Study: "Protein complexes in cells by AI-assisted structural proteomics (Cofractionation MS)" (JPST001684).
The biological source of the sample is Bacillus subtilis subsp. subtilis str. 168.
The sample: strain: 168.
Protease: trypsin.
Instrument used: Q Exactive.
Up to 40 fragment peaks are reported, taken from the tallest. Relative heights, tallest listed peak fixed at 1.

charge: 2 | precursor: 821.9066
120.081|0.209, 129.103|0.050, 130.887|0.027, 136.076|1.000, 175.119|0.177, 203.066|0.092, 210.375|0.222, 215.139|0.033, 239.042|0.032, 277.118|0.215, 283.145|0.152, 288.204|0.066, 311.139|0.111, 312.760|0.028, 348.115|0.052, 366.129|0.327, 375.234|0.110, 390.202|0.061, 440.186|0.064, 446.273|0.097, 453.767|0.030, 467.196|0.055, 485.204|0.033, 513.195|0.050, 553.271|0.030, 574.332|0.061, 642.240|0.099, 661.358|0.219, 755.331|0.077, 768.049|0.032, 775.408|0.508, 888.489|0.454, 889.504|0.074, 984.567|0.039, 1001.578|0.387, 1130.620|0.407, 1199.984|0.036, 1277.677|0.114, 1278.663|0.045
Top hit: SDYFELLNSQASIR
Probability: 99%
Precursor mass error: -0.7 ppm | Share of listed intensity explained: 86% | Protein match: Chromosome partition protein Smc (smc, P51834) | Location: 383-396 | Species: Bacillus subtilis | Neutral mass: 1641.799 Da
Fragment assignments:
* 175.119 = y1
* 288.204 = y2
* 375.234 = y3
* 446.273 = y4
* 574.332 = y5
* 661.358 = y6
* 775.408 = y7
* 888.489 = y8
* 1001.578 = y9
* 1130.620 = y10
* 1277.677 = y11
* 203.066 = b2
* 366.129 = b3
* 513.195 = b4
* 642.240 = b5
* 755.331 = b6
* 348.115 = b3-H2O
* 485.204 = a4
* 277.118 = internal FE
* 283.145 = internal YF-CO
* 311.139 = internal YF
* 390.202 = internal FEL
* 120.081 = imm F
* 136.076 = imm Y